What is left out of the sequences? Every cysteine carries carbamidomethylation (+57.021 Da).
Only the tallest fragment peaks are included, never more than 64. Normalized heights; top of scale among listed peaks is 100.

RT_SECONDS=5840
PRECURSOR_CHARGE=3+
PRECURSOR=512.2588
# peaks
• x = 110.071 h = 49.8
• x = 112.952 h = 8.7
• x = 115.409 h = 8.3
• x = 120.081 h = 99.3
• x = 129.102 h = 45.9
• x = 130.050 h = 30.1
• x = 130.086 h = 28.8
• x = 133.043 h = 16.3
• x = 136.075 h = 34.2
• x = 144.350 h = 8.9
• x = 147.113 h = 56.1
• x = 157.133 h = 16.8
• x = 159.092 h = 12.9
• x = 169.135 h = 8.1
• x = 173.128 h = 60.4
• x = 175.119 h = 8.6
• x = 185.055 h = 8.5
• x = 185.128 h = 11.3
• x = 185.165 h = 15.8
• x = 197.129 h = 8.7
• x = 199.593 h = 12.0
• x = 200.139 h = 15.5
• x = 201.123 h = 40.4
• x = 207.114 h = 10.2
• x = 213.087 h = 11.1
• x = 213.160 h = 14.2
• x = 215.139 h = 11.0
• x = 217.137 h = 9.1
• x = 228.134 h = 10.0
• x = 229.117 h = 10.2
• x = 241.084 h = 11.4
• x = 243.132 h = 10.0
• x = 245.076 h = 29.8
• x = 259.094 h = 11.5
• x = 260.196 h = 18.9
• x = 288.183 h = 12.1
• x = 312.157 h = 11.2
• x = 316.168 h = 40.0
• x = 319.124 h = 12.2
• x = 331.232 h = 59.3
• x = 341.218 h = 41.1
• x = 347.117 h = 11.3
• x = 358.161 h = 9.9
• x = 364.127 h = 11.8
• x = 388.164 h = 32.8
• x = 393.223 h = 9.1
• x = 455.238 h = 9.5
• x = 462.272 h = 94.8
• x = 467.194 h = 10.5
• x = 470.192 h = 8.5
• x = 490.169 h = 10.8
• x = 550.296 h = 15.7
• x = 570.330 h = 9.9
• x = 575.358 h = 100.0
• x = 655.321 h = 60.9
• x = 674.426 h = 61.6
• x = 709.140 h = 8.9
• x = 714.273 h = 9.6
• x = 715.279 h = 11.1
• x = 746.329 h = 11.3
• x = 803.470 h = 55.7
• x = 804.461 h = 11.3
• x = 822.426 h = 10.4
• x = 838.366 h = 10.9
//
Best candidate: AGNCSLEEVIMAIK
Reliability: 99%
Modified residues: only the fixed ones | Molecular formula: C64H111N17O22S2 | Calculated mass: 1533.7531 Da | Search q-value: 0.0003 | Organism: Escherichia coli | Measured neutral mass: 1533.755 Da
Assigned peaks: 575.358 (y(5)), 462.272 (y(4)), 674.426 (y(6)), 331.232 (y(3)), 147.113 (y(1)), 803.470 (y(7)), 129.102 (y(1)-H2O), 316.168 (internal IMA), 130.086 (y(1)-NH3), 260.196 (y(2)), 133.043 (imm(C(cam))), 288.183 (y(5)²⁺), 715.279 (b(7)-NH3), 490.169 (b(5)), 358.161 (internal EEV)

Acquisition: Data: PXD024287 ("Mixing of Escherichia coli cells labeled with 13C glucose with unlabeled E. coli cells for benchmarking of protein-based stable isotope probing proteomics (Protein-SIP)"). Sample: Escherichia coli. Sample details: strain: K-12; material: cell pellet; medium: M9 minimal medium with glucose. Digested with trypsin. Instrument used: Q Exactive Plus. Fragmentation used: HCD.